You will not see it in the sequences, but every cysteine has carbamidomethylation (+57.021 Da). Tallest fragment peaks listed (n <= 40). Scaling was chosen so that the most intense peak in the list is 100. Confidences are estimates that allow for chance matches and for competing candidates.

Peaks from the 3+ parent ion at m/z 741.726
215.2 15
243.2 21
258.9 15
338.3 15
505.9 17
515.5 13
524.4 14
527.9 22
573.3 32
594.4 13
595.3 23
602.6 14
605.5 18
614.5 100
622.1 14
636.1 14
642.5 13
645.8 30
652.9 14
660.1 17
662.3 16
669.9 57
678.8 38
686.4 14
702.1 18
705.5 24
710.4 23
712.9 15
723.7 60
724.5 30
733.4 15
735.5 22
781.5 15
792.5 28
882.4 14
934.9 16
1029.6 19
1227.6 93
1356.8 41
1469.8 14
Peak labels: y5 (573.3); y6 (710.4); y7 (781.5); y8 (882.4); y9 (1029.6); y9++ (515.5); y11 (1227.6); y11++ (614.5); y12 (1356.8); y12++ (678.8); y13 (1469.8); y13++ (735.5); y17++ (934.9); b2 (243.2); y11-H2O++ (605.5); y12-H2O++ (669.9); b3-H2O (338.3); b5-H2O (524.4); b12-H2O++ (662.3); b13-H2O++ (712.9); a2 (215.2)
Plausible peptides:
* ELLADVLIEPTFTAHPTEAR, almost certain, 99%
Modifications: none | Chemical formula: C100H159N25O32 | Monoisotopic mass: 2222.1583 Da | Matched intensity: 61% | Bond coverage: 10 of 19 | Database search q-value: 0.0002 | Order taken from the database: E1-L2, A4-L7, P10-T11, P16-R20

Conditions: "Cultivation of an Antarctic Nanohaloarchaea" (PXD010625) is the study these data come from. Protease for the digest: trypsin. Instrument | Orbitrap Fusion Lumos. Fragment m/z values are accurate only to about 0.5.